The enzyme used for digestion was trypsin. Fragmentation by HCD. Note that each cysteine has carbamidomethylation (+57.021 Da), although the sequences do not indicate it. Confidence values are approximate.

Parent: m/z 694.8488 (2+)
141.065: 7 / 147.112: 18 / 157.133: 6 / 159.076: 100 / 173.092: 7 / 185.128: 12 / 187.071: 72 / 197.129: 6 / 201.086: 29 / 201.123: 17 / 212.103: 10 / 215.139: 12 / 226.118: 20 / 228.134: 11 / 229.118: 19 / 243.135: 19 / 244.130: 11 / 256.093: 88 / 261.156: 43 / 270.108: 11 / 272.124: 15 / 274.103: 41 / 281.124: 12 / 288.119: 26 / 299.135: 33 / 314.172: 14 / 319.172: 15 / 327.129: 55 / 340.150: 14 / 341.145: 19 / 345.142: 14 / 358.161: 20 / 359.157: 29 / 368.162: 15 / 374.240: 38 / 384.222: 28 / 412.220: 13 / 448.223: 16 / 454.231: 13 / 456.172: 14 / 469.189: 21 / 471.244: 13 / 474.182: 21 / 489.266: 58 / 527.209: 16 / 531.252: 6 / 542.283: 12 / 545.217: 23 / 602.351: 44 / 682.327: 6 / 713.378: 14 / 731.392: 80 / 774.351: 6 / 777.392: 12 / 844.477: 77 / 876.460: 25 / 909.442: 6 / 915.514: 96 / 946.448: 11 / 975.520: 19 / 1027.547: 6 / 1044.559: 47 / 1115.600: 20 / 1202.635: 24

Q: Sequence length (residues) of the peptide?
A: Length: 13 residues.

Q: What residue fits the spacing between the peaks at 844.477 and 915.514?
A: Observed difference: 71.037. Matching residue: alanine (A). Residue mass: 71.037.

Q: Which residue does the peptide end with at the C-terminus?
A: K, lysine.

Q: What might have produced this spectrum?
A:
  DASAEAIEIDLNK: 0.99

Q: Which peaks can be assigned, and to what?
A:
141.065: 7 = ? / 147.112: 18 = y1 / 157.133: 6 = internal AI-CO / 159.076: 100 = a2 / 173.092: 7 = internal AE-CO / 185.128: 12 = internal AI / 187.071: 72 = b2 / 197.129: 6 = ? / 201.086: 29 = internal AE / 201.123: 17 = internal ID-CO / 212.103: 10 = ? / 215.139: 12 = internal IE-CO / 226.118: 20 = ? / 228.134: 11 = internal LN / 229.118: 19 = internal ID / 243.135: 19 = internal IE / 244.130: 11 = y2-NH3 / 256.093: 88 = b3-H2O / 261.156: 43 = y2 / 270.108: 11 = internal SAE-H2O / 272.124: 15 = internal AEA / 274.103: 41 = b3 / 281.124: 12 = ? / 288.119: 26 = internal SAE / 299.135: 33 = ? / 314.172: 14 = internal EAI / 319.172: 15 = ? / 327.129: 55 = b4-H2O / 340.150: 14 = internal EID-H2O / 341.145: 19 = ? / 345.142: 14 = b4 / 358.161: 20 = internal EID / 359.157: 29 = internal ASAE / 368.162: 15 = ? / 374.240: 38 = y3 / 384.222: 28 = ? / 412.220: 13 = ? / 448.223: 16 = ? / 454.231: 13 = ? / 456.172: 14 = b5-H2O / 469.189: 21 = ? / 471.244: 13 = internal IEID / 474.182: 21 = b5 / 489.266: 58 = y4 / 527.209: 16 = b6-H2O / 531.252: 6 = ? / 542.283: 12 = ? / 545.217: 23 = b6 / 602.351: 44 = y5 / 682.327: 6 = ? / 713.378: 14 = y6-H2O / 731.392: 80 = y6 / 774.351: 6 = ? / 777.392: 12 = ? / 844.477: 77 = y7 / 876.460: 25 = ? / 909.442: 6 = ? / 915.514: 96 = y8 / 946.448: 11 = ? / 975.520: 19 = ? / 1027.547: 6 = ? / 1044.559: 47 = y9 / 1115.600: 20 = y10 / 1202.635: 24 = y11